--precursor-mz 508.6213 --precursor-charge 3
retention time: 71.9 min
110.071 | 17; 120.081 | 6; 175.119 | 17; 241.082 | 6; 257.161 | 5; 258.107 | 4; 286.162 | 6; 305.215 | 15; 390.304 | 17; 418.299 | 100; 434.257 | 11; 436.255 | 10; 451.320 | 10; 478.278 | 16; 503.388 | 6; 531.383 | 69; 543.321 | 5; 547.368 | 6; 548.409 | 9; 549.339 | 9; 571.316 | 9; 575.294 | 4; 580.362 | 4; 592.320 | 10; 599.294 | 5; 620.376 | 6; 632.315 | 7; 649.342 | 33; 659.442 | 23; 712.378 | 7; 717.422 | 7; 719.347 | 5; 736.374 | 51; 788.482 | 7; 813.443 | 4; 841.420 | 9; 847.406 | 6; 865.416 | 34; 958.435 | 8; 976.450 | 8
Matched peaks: 175.119 (y1) | 478.278 (y4) | 592.320 (y5) | 649.342 (y6) | 736.374 (y7) | 865.416 (y8) | 418.299 (b1) | 531.383 (b2) | 659.442 (b3) | 788.482 (b4) | 257.161 (y2-NH3) | 575.294 (y5-NH3) | 632.315 (y6-NH3) | 719.347 (y7-NH3) | 847.406 (y8-H2O) | 976.450 (y9-NH3) | 390.304 (a1) | 503.388 (a2) | 258.107 (internal-QE) | 120.081 (imm. F) | 305.215 (whole tag)
Best hit: [TMTpro]-LLQESGNGFVR
Posterior probability: 0.99
Mods: a TMTpro tag on the N-terminus | Chemical formula: C61[13C]7H111N17[15N]2O20 | Mass error: -0.5 ppm | Bonds covered: 8 of 10 | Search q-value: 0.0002 | Taxon: Rattus norvegicus | Measured neutral mass: 1522.842 Da

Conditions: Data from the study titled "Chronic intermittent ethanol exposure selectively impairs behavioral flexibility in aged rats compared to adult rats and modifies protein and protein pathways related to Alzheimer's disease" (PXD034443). The sample is from Rattus norvegicus. Experimental condition: material: hippocampus; time: young adult (8 weeks old at start); tmt mix: ethanol gavage and water gavage rats; fraction: 6. Digestion enzyme: trypsin. For these measurements the instrument was Q Exactive HF.